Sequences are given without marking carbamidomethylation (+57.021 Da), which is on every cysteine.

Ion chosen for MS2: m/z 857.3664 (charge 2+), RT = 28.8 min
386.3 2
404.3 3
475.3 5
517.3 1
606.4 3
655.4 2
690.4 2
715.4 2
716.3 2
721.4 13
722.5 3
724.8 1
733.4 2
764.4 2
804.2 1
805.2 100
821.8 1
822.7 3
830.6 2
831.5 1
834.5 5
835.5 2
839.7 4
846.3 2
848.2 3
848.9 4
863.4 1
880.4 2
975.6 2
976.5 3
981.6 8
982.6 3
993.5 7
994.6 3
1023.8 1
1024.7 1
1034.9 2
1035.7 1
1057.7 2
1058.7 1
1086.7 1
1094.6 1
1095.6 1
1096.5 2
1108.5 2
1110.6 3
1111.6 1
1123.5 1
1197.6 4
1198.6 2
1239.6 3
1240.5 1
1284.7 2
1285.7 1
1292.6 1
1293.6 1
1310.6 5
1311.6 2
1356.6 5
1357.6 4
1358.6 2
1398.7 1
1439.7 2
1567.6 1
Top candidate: DAENSSEFIDMAEQK (prob. 0.99)
Calculated monoisotopic mass: 1712.7199 Da
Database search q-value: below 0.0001
Order not shown by the fragments: D1-N4, Q14-K15
Peak identities:
y3 404.3
y4 475.3
y5 606.4
y6 721.4
y6 iso1 722.5
b7 733.4
y7 834.5
y7 iso1 835.5
b8 880.4
b9-H2O 975.6
b9-NH3 976.5
y8 981.6
y8 iso1 982.6
b9 993.5
b9 iso1 994.6
b10 1108.5
y9 1110.6
y9 iso1 1111.6
y10 1197.6
y10 iso1 1198.6
b11 1239.6
b11 iso1 1240.5
y11 1284.7
y11 iso1 1285.7
b12 1310.6
b12 iso1 1311.6
b13 1439.7

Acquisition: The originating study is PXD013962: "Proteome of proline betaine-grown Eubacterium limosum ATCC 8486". The sample was taken from Eubacterium limosum. Recorded for this sample: strain: ATCC 8486; material: cells; medium: defined medium with 50 mM proline betaine; treatment: growth substrate proline betaine. Enzymatic digestion was performed using trypsin. Instrument = Orbitrap Fusion. MS2 resolution: low (0.5 m/z tolerance).